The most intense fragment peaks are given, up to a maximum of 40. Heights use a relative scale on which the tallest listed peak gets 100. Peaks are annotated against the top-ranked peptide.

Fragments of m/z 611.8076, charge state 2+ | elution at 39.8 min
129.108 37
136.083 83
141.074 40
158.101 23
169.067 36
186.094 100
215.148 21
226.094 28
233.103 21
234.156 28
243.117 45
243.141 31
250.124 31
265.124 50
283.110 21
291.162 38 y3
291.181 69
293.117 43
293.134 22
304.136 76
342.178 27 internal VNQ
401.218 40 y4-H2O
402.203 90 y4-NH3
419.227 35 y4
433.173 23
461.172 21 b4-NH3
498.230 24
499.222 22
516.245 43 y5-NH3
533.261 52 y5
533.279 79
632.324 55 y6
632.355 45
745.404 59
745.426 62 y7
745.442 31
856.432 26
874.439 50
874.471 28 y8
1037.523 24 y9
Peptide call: ANYELVNQGSK
Confidence in the match: 0.99
Chemical formula: C52H83N15O19; Theoretical neutral mass: 1221.5990 Da; Precursor mass error: +1.4 ppm; Backbone bonds with an ion: 7 of 10; Measured neutral mass: 1221.601 Da; Residues the ladder does not order: A1-N2, G9-K11

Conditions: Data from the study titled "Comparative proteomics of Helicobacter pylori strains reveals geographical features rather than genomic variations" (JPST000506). Recorded for this sample: organism: Helicobacter pylori. The digestion used trypsin.